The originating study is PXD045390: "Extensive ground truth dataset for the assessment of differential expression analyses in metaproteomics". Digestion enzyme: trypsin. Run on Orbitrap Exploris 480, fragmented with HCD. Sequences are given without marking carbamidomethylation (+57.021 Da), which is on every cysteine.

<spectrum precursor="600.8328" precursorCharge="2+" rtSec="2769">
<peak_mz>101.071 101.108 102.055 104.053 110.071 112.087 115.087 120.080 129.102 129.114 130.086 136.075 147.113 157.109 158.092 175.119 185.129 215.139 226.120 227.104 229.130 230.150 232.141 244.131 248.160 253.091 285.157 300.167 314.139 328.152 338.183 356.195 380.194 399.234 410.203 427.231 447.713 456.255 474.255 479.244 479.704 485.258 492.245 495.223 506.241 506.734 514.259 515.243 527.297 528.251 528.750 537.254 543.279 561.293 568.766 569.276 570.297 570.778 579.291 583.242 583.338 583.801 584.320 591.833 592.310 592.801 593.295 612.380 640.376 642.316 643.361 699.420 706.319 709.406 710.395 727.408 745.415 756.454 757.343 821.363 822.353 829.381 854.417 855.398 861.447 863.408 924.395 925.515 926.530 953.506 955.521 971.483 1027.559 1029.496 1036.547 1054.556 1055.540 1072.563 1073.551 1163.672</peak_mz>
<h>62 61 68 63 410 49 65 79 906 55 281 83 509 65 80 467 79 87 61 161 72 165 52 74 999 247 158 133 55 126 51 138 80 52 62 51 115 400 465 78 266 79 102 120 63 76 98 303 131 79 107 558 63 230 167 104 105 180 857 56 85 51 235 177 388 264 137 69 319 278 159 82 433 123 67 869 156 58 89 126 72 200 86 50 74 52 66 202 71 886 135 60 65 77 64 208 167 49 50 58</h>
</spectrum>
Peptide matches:
1) RALDAISPETK | 99%
Modified residues: none
Calculated monoisotopic mass: 1199.6510 Da
Share of listed intensity explained: 43%
Cleavages seen: 6 of 10
Observed mass: 1199.651 Da
Residues whose order the peaks leave open: R1-D4, P8-E9
Ion assignments:
y_1	147.113
y_2	248.160
y_4	474.255
y_5	561.293
y_7	745.415
b_4	456.255
b_5	527.297
b_6	640.376
b_7	727.408
b_9	953.506
b_10	1054.556
y_1-H2O	129.102
y_1-NH3	130.086
y_2-H2O	230.150
y_5-H2O	543.279
b_7-H2O	709.406
b_10-H2O	1036.547
a_1	129.114
a_6	612.380
a_7	699.420
a_9	925.515
precursor-H2O(2+)	591.833
internal PET	328.152
immonium K	101.108
immonium E	102.055
immonium R-NH3	112.087